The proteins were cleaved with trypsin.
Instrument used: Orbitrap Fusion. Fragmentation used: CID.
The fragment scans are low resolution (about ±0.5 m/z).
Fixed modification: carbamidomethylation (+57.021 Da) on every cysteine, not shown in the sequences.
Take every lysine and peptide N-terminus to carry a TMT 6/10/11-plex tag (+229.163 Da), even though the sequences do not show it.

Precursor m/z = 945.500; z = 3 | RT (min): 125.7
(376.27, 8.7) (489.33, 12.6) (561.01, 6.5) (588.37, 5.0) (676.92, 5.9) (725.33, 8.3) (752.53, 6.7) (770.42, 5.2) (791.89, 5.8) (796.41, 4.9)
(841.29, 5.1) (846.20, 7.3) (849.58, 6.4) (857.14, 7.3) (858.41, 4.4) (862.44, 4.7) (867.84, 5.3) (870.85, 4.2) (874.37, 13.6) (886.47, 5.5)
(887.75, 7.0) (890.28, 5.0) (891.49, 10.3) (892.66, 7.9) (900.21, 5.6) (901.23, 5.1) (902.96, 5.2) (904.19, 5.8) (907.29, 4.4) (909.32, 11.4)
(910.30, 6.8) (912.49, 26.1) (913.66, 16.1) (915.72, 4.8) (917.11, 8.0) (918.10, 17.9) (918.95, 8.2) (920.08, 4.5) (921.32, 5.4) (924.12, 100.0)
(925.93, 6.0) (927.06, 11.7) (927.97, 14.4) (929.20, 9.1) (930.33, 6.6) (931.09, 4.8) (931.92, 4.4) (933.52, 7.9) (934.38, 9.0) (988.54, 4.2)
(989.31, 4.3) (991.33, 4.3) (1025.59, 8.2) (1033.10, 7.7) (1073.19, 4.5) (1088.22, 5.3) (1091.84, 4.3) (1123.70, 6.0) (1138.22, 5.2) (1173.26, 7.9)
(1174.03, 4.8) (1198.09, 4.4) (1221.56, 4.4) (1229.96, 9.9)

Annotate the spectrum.
376.27	y1
489.33	y2
588.37	y3
725.33	y4
796.41	y5
1025.59	y7
1073.19	y17^2+
1123.70	y18^2+
862.44	b6
676.92	b10^2+
1229.96	b20^2+

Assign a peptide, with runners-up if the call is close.
TEETATEM(ox)LTSELQTQAHVIK
Estimated probability: 99%

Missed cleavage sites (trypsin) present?
Zero missed sites.

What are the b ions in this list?
b6, b10 and b20.

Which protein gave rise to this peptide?
A-kinase anchor protein 12 (AKAP12, Q02952), residues 1564 to 1584.